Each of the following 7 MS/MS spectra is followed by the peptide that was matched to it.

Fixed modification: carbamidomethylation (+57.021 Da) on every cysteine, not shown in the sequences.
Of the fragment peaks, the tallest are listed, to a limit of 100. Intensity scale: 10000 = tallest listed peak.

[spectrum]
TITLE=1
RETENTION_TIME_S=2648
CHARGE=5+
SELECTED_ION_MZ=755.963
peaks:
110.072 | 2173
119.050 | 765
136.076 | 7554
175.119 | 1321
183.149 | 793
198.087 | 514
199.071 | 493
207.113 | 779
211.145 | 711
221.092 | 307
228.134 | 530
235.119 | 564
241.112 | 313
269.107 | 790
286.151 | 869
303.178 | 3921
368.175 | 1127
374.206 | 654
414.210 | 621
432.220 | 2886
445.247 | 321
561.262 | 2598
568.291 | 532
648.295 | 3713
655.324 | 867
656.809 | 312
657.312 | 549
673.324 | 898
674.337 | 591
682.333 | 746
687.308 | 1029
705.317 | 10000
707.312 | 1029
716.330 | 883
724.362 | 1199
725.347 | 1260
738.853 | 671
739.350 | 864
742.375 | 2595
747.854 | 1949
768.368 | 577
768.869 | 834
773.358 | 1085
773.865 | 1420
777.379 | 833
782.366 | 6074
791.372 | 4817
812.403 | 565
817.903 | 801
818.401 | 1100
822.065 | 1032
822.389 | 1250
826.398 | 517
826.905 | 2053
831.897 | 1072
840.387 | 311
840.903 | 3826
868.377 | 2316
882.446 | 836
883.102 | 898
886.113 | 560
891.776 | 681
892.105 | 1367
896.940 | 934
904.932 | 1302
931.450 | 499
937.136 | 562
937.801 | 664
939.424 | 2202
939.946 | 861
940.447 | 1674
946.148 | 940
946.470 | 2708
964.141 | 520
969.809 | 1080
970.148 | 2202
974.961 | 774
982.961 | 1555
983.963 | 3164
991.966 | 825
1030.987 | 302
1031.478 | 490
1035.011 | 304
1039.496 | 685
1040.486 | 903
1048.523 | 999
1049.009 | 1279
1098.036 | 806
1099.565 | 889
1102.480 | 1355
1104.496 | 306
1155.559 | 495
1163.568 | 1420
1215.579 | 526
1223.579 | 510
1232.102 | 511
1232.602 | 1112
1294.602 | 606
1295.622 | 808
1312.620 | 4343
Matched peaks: 175.119 (y1+ +R), 303.178 (y2+ +Q), 432.220 (y3+ +E), 561.262 (y4+ +E), 648.295 (y5+ +S), 705.317 (y6+ +G), 868.377 (y7+ +Y), 939.424 (y8+ +A), 1102.480 (y9+ +Y), 1215.579 (y10+ +I), 1312.620 (y11+ +P), 656.809 (y11++), 725.347 (y12++ +H), 840.387 (y14++ +VM), 896.940 (y15++ +L), 940.447 (y16++ +S), 983.963 (y17++ +S), 742.375 (b6+), 682.333 (b12++), 747.854 (b13++ +M), 791.372 (b14++ +S), 840.903 (b15++ +V), 904.932 (b16++ +Q), 991.966 (b18++ +SS), 1098.036 (b20++ +LV), 1163.568 (b21++ +M), 1232.102 (b22++ +H), 891.776 (b24+++ +PI), 969.809 (b26+++ +YA), 286.151 (y2-NH3+), 414.210 (y3-H2O+), 687.308 (y6-H2O+), 1294.602 (y11-H2O+), 716.330 (y12-H2O++), 931.450 (y16-H2O++), 974.961 (y17-H2O++), 724.362 (b6-H2O+), 1031.478 (b9-H2O+), 673.324 (b12-H2O++), 738.853 (b13-H2O++), 739.350 (b13-NH3++), 782.366 (b14-H2O++), 831.897 (b15-H2O++), 939.946 (b17-NH3++), 982.961 (b18-H2O++), 1039.496 (b19-H2O++), 1223.579 (b22-NH3++), 183.149 (PI-CO internal), 211.145 (PI internal), 221.092 (GY internal), 228.134 (VQ internal), 235.119 (HP internal), 241.112 (MH-CO internal), 269.107 (MH internal), 368.175 (VMH internal), 374.206 (PIY internal), 445.247 (PIYA internal), 110.072 (Imm-H), 136.076 (Imm-Y), 657.312 (y11++ M+1), 892.105 (b24+++ M+1), 970.148 (b26+++ M+1), 1232.602 (b22++ M+1)
Peptide candidates:
* ELERVDSGYRSAMSVQSSLVMHPIYAYGSEEQR at M+1 [90%]
Elemental formula: C161H252N46O55S2 | Monoisotopic mass: 3773.7778 Da | Order not fixed by the main ion series: E1-D6, S7-A12

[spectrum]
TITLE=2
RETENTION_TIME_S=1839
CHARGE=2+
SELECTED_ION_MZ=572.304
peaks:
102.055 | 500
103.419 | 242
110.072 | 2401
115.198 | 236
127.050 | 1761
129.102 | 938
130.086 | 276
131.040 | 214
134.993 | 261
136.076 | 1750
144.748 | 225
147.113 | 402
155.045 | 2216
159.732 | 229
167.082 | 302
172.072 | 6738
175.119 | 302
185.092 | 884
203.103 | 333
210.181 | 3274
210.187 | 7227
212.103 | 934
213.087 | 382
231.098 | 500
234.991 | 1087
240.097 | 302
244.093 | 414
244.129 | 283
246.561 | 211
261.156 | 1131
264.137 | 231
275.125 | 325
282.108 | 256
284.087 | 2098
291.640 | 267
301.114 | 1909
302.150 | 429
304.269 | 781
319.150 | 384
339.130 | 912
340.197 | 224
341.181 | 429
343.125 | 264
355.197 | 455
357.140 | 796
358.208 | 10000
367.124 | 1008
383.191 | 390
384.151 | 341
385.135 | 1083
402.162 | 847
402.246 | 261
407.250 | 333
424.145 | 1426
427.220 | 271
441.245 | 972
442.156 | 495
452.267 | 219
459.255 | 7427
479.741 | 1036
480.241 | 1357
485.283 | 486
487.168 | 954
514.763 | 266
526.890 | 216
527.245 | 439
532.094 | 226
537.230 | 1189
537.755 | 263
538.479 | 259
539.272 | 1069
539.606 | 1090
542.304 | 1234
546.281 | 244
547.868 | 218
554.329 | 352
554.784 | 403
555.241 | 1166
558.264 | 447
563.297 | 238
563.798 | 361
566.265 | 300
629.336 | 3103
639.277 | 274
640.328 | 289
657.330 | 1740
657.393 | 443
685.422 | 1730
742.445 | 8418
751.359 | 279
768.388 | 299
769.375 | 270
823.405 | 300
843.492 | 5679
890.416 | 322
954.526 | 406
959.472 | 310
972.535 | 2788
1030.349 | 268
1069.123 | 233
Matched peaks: 147.113 (y1+ +K), 261.156 (y2+ +N), 358.208 (y3+ +P), 459.255 (y4+ +T), 685.422 (y6+ +LI), 742.445 (y7+ +G), 843.492 (y8+ +T), 972.535 (y9+ +E), 172.072 (b2+ +GN), 301.114 (b3+ +E), 402.162 (b4+ +T), 129.102 (y1-H2O+), 130.086 (y1-NH3+), 244.129 (y2-NH3+), 340.197 (y3-H2O+), 341.181 (y3-NH3+), 441.245 (y4-H2O+), 554.329 (y5-H2O+), 954.526 (y9-H2O+), 155.045 (b2-NH3+), 284.087 (b3-NH3+), 384.151 (b4-H2O+), 385.135 (b4-NH3+), 442.156 (b5-NH3+), 555.241 (b6-NH3+), 768.388 (b8-H2O+), 769.375 (b8-NH3+), 563.297 (prec-H2O++), 203.103 (ET-CO internal), 212.103 (PN internal), 213.087 (ET-H2O internal), 231.098 (ET internal), 244.093 (NE internal), 102.055 (Imm-E)
Peptide candidates:
* GNETGLITPNK [99%]
Elemental formula: C48H82N14O18 | Monoisotopic mass: 1142.5932 Da | Order not fixed by the main ion series: G1-N2

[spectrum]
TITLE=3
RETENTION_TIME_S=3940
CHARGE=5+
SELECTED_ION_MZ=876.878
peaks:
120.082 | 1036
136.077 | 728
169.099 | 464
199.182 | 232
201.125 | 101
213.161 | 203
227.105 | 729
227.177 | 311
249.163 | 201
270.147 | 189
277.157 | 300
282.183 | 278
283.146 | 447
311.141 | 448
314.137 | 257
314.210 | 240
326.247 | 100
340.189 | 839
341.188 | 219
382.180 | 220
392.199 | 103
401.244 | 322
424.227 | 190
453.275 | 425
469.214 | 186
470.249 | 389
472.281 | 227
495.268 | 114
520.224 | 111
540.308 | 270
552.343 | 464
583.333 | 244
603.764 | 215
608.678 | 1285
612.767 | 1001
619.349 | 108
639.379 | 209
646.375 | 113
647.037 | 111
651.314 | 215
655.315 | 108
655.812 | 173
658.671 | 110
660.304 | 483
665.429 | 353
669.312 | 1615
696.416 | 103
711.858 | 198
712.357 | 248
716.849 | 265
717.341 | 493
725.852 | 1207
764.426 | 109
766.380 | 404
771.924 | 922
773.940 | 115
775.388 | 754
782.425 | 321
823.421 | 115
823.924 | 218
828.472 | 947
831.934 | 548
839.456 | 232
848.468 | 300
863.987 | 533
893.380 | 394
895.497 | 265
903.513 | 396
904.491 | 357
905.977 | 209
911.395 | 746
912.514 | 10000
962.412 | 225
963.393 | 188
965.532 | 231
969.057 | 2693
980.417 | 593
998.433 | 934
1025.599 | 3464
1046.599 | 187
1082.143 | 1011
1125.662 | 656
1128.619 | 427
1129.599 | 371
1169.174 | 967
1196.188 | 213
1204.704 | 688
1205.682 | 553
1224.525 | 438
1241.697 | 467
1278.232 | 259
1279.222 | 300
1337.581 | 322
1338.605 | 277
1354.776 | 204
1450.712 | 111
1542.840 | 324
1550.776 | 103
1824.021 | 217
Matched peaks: 392.199 (y3+ +NMK), 965.532 (y8+), 1128.619 (y9+ +Y), 1241.697 (y10+ +I), 1354.776 (y11+ +I), 1542.840 (y13+ +GM), 771.924 (y13++), 828.472 (y14++ +I), 863.987 (y15++ +A), 1824.021 (y16+ +P), 912.514 (y16++), 608.678 (y16+++), 969.057 (y17++ +I), 646.375 (y17+++), 1025.599 (y18++ +I), 1082.143 (y19++ +L), 1125.662 (y20++ +S), 1169.174 (y21++ +S), 1204.704 (y22++ +A), 1278.232 (y23++ +F), 911.395 (b7+), 998.433 (b8+ +S), 1224.525 (b10+ +PE), 612.767 (b10++), 669.312 (b11++ +L), 1450.712 (b12+ +L), 725.852 (b12++), 775.388 (b13++ +V), 831.934 (b14++ +L), 1196.188 (y22-NH3++), 469.214 (b4-NH3+), 893.380 (b7-H2O+), 980.417 (b8-H2O+), 603.764 (b10-H2O++), 660.304 (b11-H2O++), 716.849 (b12-H2O++), 717.341 (b12-NH3++), 766.380 (b13-H2O++), 823.421 (b14-NH3++), 169.099 (PA internal), 199.182 (LL-CO internal), 201.125 (SL internal), 213.161 (LV internal), 227.105 (PE internal), 227.177 (LL internal), 249.163 (LY-CO internal), 277.157 (LY internal), 282.183 (IPA internal), 283.146 (YF-CO internal), 311.141 (YF internal), 314.137 (SPE internal), 314.210 (SLI internal), 326.247 (LLV internal), 340.189 (PEL internal), 382.180 (YFA internal), 401.244 (SSLI internal), 424.227 (LYF internal), 453.275 (PELL internal), 470.249 (PAIGM internal), 495.268 (LYFA internal), 552.343 (PELLV internal), 583.333 (PAIGMI internal), 665.429 (PELLVL internal), 120.082 (Imm-F), 136.077 (Imm-Y), 823.924 (b14-NH3++ M+1)
Peptide candidates:
* ENNKDYFSPELLVLYFASSLIIPAIGMIIYFARKANMK [99%]
Elemental formula: C206H319N47O54S2 | Monoisotopic mass: 4379.3102 Da | Order not fixed by the main ion series: E1-F7, P9-E10, G26-M27, F31-A35, N36-K38

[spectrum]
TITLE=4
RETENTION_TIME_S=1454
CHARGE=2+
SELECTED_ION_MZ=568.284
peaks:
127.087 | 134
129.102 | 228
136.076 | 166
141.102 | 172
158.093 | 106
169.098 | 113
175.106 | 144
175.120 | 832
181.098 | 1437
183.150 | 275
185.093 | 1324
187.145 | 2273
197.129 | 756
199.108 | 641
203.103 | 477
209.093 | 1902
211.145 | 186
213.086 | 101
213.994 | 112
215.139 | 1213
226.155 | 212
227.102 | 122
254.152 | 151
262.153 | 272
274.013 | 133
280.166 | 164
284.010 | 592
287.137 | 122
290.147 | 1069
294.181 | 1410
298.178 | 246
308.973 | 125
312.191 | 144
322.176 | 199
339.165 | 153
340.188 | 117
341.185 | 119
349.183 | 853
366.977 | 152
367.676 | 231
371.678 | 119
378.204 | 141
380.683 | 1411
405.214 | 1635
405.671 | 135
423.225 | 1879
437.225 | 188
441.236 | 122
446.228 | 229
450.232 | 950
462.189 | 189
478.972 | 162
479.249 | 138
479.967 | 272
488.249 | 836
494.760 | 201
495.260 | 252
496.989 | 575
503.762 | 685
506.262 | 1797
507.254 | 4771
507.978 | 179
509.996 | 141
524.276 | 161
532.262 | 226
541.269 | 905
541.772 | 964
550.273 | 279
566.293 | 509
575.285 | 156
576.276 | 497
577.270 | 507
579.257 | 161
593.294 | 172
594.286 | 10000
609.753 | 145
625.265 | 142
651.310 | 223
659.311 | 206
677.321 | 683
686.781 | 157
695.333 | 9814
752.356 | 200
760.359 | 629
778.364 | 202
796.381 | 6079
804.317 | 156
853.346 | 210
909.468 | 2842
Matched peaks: 175.120 (y1+ +R), 262.153 (y2+ +S), 349.183 (y3+ +S), 450.232 (y4+ +T), 507.254 (y5+ +G), 594.286 (y6+ +S), 695.333 (y7+ +T), 796.381 (y8+ +T), 909.468 (y9+ +L), 503.762 (y10++ +P), 227.102 (b2+ +EP), 340.188 (b3+ +L), 441.236 (b4+ +T), 158.093 (y1-NH3+), 576.276 (y6-H2O+), 677.321 (y7-H2O+), 339.165 (y7-H2O++), 778.364 (y8-H2O+), 446.228 (y9-H2O++), 494.760 (y10-H2O++), 209.093 (b2-H2O+), 322.176 (b3-H2O+), 423.225 (b4-H2O+), 524.276 (b5-H2O+), 199.108 (a2+), 312.191 (a3+), 183.150 (PL-CO internal), 185.093 (TT-H2O internal), 187.145 (LT-CO internal), 197.129 (LT-H2O internal), 203.103 (TT internal), 211.145 (PL internal), 215.139 (LT internal)
Peptide candidates:
* EPLTTSGTSSR [99%]
Elemental formula: C45H78N14O20 | Monoisotopic mass: 1134.5517 Da | Order not fixed by the main ion series: none

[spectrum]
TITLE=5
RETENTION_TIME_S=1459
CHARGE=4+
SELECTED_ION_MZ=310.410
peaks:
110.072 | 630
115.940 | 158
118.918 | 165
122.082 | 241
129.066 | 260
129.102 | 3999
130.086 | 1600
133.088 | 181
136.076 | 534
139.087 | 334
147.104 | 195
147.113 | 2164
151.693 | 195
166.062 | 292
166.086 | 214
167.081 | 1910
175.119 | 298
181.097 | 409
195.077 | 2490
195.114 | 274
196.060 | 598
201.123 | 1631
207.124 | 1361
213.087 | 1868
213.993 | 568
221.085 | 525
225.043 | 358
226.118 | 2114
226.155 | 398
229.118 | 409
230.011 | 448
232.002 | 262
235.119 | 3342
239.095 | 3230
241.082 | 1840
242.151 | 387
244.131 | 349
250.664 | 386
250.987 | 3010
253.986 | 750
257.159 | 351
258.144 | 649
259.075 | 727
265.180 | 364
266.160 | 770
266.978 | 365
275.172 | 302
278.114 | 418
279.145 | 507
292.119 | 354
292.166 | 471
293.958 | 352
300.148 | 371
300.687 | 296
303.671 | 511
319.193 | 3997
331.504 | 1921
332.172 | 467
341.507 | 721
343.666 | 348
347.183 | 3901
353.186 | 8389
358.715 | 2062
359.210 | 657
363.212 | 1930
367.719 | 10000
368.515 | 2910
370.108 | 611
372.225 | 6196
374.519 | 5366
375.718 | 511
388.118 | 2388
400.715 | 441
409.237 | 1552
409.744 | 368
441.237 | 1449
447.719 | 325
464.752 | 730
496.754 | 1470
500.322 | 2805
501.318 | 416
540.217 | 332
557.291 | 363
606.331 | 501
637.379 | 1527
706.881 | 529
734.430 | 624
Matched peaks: 147.113 (y1+ +K), 275.172 (y2+ +Q), 372.225 (y3+ +P), 500.322 (y4+ +K), 250.664 (y4++), 637.379 (y5+ +H), 319.193 (y5++), 734.430 (y6+ +P), 367.719 (y6++), 441.237 (y7++ +M[Oxidation]), 229.118 (b2+ +VE), 129.102 (y1-H2O+), 130.086 (y1-NH3+), 257.159 (y2-H2O+), 258.144 (y2-NH3+), 242.151 (y4-NH3++), 359.210 (y6-NH3++), 409.237 (y7-CH4SO++), 496.754 (y8-H2O++), 201.123 (a2+), 363.212 (PHK internal), 110.072 (Imm-H)
Peptide candidates:
* VEEM[Oxidation]PHKPQK [99%]
Elemental formula: C53H87N15O17S | Monoisotopic mass: 1237.6125 Da | Order not fixed by the main ion series: V1-E2

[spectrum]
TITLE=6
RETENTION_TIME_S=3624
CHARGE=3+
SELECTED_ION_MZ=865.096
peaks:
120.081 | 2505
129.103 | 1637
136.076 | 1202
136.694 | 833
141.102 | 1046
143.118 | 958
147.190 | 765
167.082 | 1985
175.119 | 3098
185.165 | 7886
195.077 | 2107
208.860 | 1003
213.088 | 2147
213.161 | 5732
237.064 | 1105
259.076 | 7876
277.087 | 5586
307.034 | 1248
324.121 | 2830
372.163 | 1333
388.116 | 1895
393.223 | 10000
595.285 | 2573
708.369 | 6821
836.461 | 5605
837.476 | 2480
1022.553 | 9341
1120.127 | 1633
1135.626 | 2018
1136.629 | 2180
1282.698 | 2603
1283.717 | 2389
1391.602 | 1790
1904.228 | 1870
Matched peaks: 175.119 (y1+ +R), 393.223 (y3+ +FA), 595.285 (y5+ +SD), 708.369 (y6+ +I), 836.461 (y7+ +K), 1022.553 (y8+ +W), 1135.626 (y9+ +I), 1282.698 (y10+ +F), 213.161 (b2+ +VL), 185.165 (a2+), 259.076 (EM[Oxidation]-H2O internal), 277.087 (EM[Oxidation] internal), 120.081 (Imm-F), 136.076 (Imm-Y), 1136.629 (y9+ M+1)
Peptide candidates:
* VLEM[Oxidation]EASTYDGVFIWKISDFAR [90%]
Elemental formula: C119H177N27O36S | Monoisotopic mass: 2592.2570 Da | Order not fixed by the main ion series: V1-L2, E3-V12, S18-D19, F20-A21

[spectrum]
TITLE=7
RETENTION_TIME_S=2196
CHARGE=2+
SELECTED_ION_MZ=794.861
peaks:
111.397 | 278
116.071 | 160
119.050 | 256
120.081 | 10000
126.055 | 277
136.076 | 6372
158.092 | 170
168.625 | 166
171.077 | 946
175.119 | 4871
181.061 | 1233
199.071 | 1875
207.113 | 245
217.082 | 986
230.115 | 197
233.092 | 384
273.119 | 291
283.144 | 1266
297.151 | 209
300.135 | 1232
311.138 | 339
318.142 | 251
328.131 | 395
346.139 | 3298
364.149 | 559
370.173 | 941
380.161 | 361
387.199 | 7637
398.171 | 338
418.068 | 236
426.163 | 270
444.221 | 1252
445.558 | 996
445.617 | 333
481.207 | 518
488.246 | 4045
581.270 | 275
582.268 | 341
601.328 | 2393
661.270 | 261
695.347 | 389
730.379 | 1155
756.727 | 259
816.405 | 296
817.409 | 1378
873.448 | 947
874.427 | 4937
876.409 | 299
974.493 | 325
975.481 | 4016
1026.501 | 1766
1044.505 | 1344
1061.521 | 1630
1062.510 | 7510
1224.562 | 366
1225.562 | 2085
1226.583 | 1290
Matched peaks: 175.119 (y1+ +R), 387.199 (y3+ +PD), 488.246 (y4+ +T), 601.328 (y5+ +L), 730.379 (y6+ +Q[Deamidated]), 817.409 (y7+ +S), 874.427 (y8+ +G), 975.481 (y9+ +T), 1062.510 (y10+ +S), 1225.562 (y11+ +Y), 217.082 (b2+ +ES), 364.149 (b3+ +F), 158.092 (y1-NH3+), 273.119 (y2-NH3+), 370.173 (y3-NH3+), 1044.505 (y10-H2O+), 199.071 (b2-H2O+), 346.139 (b3-H2O+), 283.144 (FY-CO internal), 311.138 (FY internal), 380.161 (SFY-H2O internal), 398.171 (SFY internal), 120.081 (Imm-F), 136.076 (Imm-Y)
Peptide candidates:
* ESFYSTGSQ[Deamidated]LTPDR [99%]
Elemental formula: C68H101N17O27 | Monoisotopic mass: 1587.7053 Da | Order not fixed by the main ion series: E1-S2, P12-D13

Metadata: The sample comes from Homo sapiens. Proteins were cut into peptides with trypsin. Spectra were acquired by HCD fragmentation.